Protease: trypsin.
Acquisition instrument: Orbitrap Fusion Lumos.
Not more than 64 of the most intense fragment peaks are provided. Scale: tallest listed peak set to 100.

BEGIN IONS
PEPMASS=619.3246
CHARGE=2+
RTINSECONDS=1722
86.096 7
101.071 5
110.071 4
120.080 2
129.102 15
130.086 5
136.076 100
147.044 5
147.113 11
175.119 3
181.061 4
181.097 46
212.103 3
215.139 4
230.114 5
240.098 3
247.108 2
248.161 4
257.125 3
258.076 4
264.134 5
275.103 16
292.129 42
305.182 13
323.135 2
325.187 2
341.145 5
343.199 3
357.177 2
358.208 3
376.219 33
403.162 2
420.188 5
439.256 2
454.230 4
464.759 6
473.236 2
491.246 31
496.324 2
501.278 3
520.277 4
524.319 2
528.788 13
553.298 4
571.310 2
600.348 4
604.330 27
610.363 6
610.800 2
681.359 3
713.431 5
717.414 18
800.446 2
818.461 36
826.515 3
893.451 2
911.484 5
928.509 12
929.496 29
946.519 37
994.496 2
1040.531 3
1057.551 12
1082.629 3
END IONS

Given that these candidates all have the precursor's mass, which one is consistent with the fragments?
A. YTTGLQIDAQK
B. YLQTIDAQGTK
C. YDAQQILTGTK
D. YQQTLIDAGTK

D, namely YQQTLIDAGTK.

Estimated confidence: 99%
Fragment matches:
86.096 → immonium L/I
101.071 → immonium Q
129.102 → y1-18
130.086 → y1-17
136.076 → immonium Y
147.113 → y1
212.103 → int QT-18
215.139 → int TL
230.114 → int QT
248.161 → y2
257.125 → int QQ
264.134 → a2
275.103 → b2-17
292.129 → b2
305.182 → y3
325.187 → int QTL-18
343.199 → int QTL
357.177 → int IDAG
358.208 → y4-18
376.219 → y4
403.162 → b3-17
420.188 → b3
464.759 → y9-18^2+
473.236 → y5-18
491.246 → y5
528.788 → y10-18^2+
604.330 → y6
717.414 → y7
800.446 → y8-18
818.461 → y8
928.509 → y9-18
929.496 → y9-17
946.519 → y9
1057.551 → y10-17